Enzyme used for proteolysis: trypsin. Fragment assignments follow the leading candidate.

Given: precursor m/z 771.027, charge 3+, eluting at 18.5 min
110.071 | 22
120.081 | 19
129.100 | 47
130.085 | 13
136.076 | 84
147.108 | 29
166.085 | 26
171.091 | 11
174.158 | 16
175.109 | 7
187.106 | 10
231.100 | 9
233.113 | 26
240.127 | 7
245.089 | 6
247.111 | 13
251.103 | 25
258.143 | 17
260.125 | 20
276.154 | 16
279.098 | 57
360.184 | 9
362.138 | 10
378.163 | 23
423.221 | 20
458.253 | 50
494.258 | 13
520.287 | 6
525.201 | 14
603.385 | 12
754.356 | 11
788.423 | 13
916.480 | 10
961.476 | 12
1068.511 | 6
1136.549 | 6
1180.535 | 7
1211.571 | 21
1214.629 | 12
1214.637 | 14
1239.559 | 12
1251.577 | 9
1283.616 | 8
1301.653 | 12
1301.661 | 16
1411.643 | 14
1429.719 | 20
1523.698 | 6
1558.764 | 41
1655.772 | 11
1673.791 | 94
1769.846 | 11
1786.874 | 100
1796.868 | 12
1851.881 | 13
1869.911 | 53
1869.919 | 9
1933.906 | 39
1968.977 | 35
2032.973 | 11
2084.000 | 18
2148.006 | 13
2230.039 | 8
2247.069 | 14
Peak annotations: {"y2 +EK": 276.154, "y3 +F": 423.221, "y4 +A": 494.258, "y8": 961.476, "y10 +PR": 1214.629, "y11 +S": 1301.661, "y12 +Q": 1429.719, "y13 +E": 1558.764, "y14 +D": 1673.791, "y15 +I": 1786.874, "y16 +M[Oxidation]": 1933.906, "y17 +V": 2032.973, "y18 +D": 2148.006, "b2 +YD": 279.098, "b3 +V": 378.163, "b4 +M[Oxidation]": 525.201, "y1-NH3": 130.085, "y2-H2O": 258.143, "y14-H2O": 1655.772, "y15-NH3": 1769.846, "y16-CH4SO": 1869.911, "y17-CH4SO": 1968.977, "y18-CH4SO": 2084.000, "a2": 251.103, "int(VM[Oxidation])": 247.111, "int(DVM[Oxidation])": 362.138, "F immonium": 120.081, "Y immonium": 136.076}
Call: YDVM[Oxidation]IDEQSPRPNQQAFEK - secure
Theoretical neutral mass: 2310.0587 Da; Share of listed intensity explained: 61%; Cleavages seen: 13 of 18; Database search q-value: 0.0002; Order not shown by the fragments: P10-R11, P12-Q15, E18-K19